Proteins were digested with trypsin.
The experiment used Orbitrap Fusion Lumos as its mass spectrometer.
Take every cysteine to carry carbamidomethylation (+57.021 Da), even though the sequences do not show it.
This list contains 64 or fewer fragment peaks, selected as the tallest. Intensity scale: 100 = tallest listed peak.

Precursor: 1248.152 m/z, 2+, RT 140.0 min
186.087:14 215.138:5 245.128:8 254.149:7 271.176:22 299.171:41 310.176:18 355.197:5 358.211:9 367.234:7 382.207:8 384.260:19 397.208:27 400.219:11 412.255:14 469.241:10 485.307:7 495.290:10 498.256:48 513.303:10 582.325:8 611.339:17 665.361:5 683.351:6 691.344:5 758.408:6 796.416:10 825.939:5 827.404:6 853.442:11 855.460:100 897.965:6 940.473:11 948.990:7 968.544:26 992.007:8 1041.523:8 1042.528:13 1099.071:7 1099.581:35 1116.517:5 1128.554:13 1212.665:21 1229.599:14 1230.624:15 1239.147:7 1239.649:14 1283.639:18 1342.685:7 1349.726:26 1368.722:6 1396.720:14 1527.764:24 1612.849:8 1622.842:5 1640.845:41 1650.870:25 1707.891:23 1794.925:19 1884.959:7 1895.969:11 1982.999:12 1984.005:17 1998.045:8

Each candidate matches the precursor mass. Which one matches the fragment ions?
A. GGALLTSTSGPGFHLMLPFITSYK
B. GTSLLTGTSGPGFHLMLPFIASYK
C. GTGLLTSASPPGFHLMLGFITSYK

Best fit: A

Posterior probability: 99%
Matched peaks: b3 186.087 | int(LT) 215.138 | int(PF) 245.128 | a4 271.176 | b4 299.171 | y2 310.176 | int(LPF) 358.211 | a5 384.260 | y3 397.208 | b5 412.255 | a6 485.307 | b6-H2O 495.290 | y4 498.256 | b6 513.303 | b7-H2O 582.325 | y5 611.339 | y6 758.408 | y14++ 825.939 | y7 855.460 | y16++ 897.965 | y8 968.544 | y18++ 992.007 | y19++ 1042.528 | y20++ 1099.071 | y9 1099.581 | y10 1212.665 | precursor-H2O++ 1239.147 | precursor-NH3++ 1239.649 | b14 1283.639 | y11 1349.726 | a15 1368.722 | b15 1396.720 | b16 1527.764 | a17 1612.849 | b17-H2O 1622.842 | b17 1640.845 | y14 1650.870 | y15 1707.891 | y16 1794.925 | b19 1884.959 | y17 1895.969 | y18 1982.999 | y18 isotope 1984.005 | b20 1998.045